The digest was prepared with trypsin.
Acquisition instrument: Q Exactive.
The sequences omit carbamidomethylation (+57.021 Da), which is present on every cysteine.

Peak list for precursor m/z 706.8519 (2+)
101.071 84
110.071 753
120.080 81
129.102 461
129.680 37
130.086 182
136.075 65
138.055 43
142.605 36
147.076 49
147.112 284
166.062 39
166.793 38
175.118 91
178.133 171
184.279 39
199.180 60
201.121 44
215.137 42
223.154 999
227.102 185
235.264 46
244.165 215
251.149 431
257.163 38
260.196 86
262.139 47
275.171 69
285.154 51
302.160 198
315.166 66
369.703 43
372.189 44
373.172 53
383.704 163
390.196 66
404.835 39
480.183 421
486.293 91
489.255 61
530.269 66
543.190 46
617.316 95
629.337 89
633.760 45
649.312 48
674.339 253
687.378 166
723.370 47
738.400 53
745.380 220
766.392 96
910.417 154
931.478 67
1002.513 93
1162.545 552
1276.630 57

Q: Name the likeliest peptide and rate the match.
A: HICASVAGGGLQDK 99%

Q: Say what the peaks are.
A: y1 147.112, y2 262.139, y3 390.196, y6 617.316, y7 674.339, y8 745.380, y10 931.478, y11 1002.513, y12 1162.545, b2 251.149, b10 910.417, y1-18 129.102, y1-17 130.086, y3-18 372.189, y3-17 373.172, a2 223.154, internal VAGG 285.154, internal SVAG 315.166, Imm-Q 101.071, Imm-H 110.071